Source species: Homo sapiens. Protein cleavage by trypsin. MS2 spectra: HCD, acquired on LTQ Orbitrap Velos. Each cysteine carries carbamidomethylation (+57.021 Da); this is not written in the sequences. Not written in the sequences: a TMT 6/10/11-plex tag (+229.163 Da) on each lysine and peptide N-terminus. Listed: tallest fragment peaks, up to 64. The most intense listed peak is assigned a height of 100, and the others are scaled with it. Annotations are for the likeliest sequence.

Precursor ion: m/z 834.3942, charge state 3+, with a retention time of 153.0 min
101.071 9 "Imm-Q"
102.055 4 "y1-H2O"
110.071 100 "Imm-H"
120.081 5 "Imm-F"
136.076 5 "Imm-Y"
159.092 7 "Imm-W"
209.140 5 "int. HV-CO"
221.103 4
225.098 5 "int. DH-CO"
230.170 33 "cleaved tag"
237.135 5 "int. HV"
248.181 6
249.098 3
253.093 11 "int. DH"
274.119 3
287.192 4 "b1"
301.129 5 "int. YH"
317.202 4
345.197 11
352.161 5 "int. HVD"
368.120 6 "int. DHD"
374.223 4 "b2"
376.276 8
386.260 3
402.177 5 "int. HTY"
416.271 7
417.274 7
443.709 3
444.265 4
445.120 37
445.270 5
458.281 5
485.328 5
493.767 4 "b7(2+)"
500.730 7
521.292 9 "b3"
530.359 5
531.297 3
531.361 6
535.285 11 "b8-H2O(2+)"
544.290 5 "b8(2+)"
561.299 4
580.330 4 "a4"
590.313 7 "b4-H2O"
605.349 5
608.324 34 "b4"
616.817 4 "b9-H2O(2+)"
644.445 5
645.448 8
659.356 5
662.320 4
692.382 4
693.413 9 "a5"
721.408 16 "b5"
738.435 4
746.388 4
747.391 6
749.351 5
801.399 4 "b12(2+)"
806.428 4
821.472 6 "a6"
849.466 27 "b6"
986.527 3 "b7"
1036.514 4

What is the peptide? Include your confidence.
GSFSIQHTYHVDINDHDWT, probability 0.99